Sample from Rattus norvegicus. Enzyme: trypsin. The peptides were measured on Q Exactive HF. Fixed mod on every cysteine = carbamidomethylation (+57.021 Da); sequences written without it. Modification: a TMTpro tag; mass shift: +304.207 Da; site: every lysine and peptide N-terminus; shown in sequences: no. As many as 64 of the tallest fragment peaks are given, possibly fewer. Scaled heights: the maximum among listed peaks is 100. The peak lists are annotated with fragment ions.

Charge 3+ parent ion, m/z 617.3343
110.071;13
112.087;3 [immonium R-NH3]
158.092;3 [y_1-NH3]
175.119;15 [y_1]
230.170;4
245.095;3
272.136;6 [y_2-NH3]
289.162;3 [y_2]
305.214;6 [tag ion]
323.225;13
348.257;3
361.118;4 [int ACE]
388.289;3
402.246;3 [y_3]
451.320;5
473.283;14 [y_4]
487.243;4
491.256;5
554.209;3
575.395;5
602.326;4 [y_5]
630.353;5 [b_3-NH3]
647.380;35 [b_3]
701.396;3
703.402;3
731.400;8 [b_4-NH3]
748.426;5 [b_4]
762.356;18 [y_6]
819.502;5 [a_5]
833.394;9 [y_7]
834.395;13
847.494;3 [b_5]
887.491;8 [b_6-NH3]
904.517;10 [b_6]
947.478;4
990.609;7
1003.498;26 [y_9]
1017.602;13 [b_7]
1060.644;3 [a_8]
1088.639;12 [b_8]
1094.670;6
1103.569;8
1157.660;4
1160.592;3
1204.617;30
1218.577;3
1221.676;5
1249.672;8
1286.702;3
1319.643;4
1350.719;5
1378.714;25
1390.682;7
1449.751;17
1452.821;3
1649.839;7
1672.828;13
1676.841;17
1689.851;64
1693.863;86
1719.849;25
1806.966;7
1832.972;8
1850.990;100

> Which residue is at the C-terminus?
Arginine, symbol R.

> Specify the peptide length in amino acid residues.
Its length is 14 residues.

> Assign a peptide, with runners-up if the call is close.
RADTVGLACEAINR (prob. 99%)

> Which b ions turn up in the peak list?
b3, b4, b5, b6, b7 and b8.

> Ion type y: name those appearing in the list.
y1, y2, y3, y4, y5, y6, y7 and y9.

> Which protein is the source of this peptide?
DnaJ heat shock protein family (Hsp40) member C13 (Dnajc13, A0A8I6AFJ7), residues 2110 to 2123.